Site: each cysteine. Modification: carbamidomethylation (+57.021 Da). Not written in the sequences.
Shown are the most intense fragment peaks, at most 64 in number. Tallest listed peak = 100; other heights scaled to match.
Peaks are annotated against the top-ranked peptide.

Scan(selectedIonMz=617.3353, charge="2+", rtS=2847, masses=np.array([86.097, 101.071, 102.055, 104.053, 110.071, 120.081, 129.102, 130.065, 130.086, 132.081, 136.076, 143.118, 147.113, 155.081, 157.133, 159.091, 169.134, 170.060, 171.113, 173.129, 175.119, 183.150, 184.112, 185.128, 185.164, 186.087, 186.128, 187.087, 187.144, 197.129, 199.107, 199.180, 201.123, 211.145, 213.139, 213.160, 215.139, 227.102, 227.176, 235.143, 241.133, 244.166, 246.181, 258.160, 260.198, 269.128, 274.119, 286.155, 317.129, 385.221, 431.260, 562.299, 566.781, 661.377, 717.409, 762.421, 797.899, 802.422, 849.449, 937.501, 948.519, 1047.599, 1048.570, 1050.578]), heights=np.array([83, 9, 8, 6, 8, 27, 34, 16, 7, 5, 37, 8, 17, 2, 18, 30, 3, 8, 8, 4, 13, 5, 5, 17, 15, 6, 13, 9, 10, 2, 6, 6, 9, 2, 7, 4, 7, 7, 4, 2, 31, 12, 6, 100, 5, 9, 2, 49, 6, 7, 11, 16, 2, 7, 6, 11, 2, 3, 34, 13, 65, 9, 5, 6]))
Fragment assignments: y1 +K = 147.113, y2 +V = 246.181, y4 +GQ = 431.260, y5 +M = 562.299, y6 +V = 661.377, y7 +T = 762.421, y8 +S = 849.449, y9 +V = 948.519, y10 +V = 1047.599, b2 +WV = 286.155, b3 +V = 385.221, y1-H2O = 129.102, y1-NH3 = 130.086, a2 = 258.160, TV-CO internal = 173.129, GQ internal = 186.087, TV internal = 201.123, MGQ internal = 317.129, immonium Q = 101.071, immonium M = 104.053, immonium W = 159.091
Peptide call: WVVSTVMGQVK
Reliability: 99%
PTMs: none; Chemical formula: C56H92N14O15S; Precursor mass error: -2.2 ppm; Share of listed intensity explained: 49%; Cleavages seen: 9 of 10; Order taken from the database: G8-Q9

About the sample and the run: Digestion was done with trypsin.